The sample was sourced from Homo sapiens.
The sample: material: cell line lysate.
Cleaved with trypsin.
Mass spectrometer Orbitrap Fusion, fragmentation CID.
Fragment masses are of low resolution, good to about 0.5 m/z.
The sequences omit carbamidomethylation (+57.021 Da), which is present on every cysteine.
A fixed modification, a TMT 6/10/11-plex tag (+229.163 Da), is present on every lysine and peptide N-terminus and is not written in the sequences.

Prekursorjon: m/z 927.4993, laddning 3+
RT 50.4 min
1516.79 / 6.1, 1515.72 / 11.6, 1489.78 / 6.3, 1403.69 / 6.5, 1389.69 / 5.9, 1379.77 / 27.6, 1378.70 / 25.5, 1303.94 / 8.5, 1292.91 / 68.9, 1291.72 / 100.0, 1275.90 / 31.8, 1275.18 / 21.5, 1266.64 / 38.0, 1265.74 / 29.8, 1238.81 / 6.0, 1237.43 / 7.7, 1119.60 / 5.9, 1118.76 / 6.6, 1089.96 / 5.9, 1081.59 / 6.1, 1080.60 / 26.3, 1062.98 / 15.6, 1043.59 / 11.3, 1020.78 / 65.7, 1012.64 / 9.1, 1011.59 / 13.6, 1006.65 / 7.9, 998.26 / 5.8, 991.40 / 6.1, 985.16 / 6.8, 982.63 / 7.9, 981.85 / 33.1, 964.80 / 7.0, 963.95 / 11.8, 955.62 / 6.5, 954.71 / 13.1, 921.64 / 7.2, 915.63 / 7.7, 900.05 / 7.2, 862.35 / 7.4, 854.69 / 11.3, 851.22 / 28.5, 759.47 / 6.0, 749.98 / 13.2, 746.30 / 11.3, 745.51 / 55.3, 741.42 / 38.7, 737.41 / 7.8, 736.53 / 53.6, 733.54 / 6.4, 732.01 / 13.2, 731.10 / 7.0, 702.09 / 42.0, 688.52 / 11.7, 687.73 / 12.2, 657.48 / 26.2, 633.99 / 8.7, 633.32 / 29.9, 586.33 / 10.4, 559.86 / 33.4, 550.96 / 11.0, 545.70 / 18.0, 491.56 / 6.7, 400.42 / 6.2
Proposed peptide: GLWAPNLHFHSPNPEIPALLDGR [99%]
Modifications: only the fixed ones
Chemical formula: C126[13C]4H195N34[15N]O33
Precursor mass error: -0.0 ppm
Share of listed intensity explained: 72%
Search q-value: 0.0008
Protein match: Fatty acid synthase (FASN, P49327)
Residues: 351-373
Order not fixed by the main ion series: G1-L2, P5-H8, P12-N13, P14-E15, P17-D21
Marked peaks:
ion	m/z
b2	400.42
b8++	559.86
b3	586.33
b9++	633.32
b4	657.48
b10++	702.09
b11-H2O++ or b5-H2O	736.53
y7	741.42
b11++	745.51
b13++	851.22
y8	854.69
p-H2O+++	921.64
b15++	963.95
b16-H2O++	1011.59
b16++	1020.78
y19++	1062.98
y10	1080.60
y10 isotope	1081.59
b8	1118.76
b8 isotope	1119.60
y22-H2O++	1238.81
b9	1265.74
b21-NH3++ or b21-H2O++	1266.64
b21++	1275.18
y12	1291.72
y12 isotope	1292.91
b22++	1303.94
y13	1378.70
y13 isotope	1379.77
b11	1489.78
y14	1515.72
y14 isotope	1516.79